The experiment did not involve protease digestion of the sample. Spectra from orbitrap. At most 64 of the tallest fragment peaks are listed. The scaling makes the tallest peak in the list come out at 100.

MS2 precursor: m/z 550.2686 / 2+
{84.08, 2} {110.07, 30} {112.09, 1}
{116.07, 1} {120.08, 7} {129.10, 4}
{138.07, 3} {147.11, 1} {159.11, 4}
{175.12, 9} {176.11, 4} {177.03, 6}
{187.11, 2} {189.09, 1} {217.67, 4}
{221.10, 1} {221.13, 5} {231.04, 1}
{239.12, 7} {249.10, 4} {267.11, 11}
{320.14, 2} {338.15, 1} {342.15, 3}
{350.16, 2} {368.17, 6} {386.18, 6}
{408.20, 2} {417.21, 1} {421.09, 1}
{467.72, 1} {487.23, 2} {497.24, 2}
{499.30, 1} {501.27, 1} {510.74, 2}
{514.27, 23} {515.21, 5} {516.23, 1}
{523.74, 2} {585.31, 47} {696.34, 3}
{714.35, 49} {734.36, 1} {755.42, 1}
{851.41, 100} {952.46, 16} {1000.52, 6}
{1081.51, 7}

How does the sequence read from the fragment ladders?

A neutral mass of 1098.523 Da follows from the precursor at m/z 550.2686 with charge 2+.

y-ion series, C-terminus onward, starting at 19.018 (water plus a proton):
y1 175.12: +156.10 = R
y 514.27: +339.15 = a gap, not read here
y 585.31: +71.04 = A
y 714.35: +129.04 = E
y 851.41: +137.06 = H
y 952.46: +101.05 = T
From: last y ion; to: whole peptide (MH+); difference: 147.07 = F

So far the sequence reads FTHEA[339.15 Da]R, with masses in place of the unread parts.

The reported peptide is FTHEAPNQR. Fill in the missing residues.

339.15 = PNQ (calculated 339.154)
Peptide mass: 1098.521 Da (calculated).

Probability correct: 99%
Annotated peaks:
imm(H) 110.07
imm(R-NH3) 112.09
imm(F) 120.08
y1 175.12
internal TH-H2O 221.10
a2 221.13
internal TH 239.12
internal HE-H2O 249.10
internal HE 267.11
internal HEA-H2O 320.14
internal HEA 338.15
b3-H2O 368.17
b3 386.18
y8-H2O^2+ 467.72
y4 514.27
y5 585.31
y6-H2O 696.34
y6 714.35
y7 851.41
y8 952.46